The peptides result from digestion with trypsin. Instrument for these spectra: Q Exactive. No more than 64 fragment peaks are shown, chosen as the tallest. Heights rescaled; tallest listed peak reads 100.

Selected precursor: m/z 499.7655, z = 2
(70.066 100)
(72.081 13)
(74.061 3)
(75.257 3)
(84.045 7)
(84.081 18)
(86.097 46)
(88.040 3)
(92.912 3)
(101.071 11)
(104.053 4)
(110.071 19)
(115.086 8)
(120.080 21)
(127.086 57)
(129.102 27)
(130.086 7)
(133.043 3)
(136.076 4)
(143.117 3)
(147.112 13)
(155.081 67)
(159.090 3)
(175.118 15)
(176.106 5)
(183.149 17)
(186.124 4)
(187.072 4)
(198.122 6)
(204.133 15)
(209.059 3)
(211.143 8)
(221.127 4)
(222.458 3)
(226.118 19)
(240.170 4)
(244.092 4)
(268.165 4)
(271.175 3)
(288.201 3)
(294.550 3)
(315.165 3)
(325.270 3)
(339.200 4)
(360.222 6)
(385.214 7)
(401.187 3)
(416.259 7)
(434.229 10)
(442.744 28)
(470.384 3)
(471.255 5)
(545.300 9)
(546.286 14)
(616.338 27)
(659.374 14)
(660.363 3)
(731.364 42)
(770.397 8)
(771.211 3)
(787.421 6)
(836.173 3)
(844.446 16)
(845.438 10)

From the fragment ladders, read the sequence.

The precursor is at m/z 499.7655, its charge is 2+, and its neutral mass is 997.516 Da.

y ions in order from the C-terminus, measured from water plus a proton (19.018):
y1 175.118: +156.100 = R
y2 288.201: +113.083 = L/I
y3 416.259: +128.058 = Q
y4 545.300: +129.041 = E
y5 616.338: +71.038 = A
y6 731.364: +115.026 = D
y7 844.446: +113.082 = L/I
Last y ion to whole peptide (MH+): 154.08 = a gap (could be G + P, in either order)

b ions read from the N-terminal end; the starting point is a proton (1.007):
b2 155.081: +154.074 = a gap (could be G + P, in either order)
b3 268.165: +113.084 = L/I

Putting the steps together: {154.074}LDAEQLR. This is not a full sequence. Leu and Ile weigh the same, so both are written L.

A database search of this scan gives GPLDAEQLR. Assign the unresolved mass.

154.074 Da is GP, whose residues add up to 154.074.
Calculated mass 997.519 Da; observed 997.516 Da.

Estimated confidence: 99%
Matched peaks: y1 at 175.118 | y2 at 288.201 | y3 at 416.259 | y4 at 545.300 | y5 at 616.338 | y6 at 731.364 | y7 at 844.446 | y8(2+) at 471.255 | b2 at 155.081 | b3 at 268.165 | y2-NH3 at 271.175 | a2 at 127.086 | a3 at 240.170 | internal DA at 187.072 | immonium P at 70.066 | immonium E-H2O at 84.045 | immonium L/I at 86.097 | immonium D at 88.040 | immonium Q at 101.071
Likely interfering peptide: LPQIGEGVGK, 2+, precursor 499.29. Ions: y1 at 147.112 | y2 at 204.133 | b2 at 211.143 | b3 at 339.200 | y4 at 360.222 | y6 at 546.286 | y8 at 787.421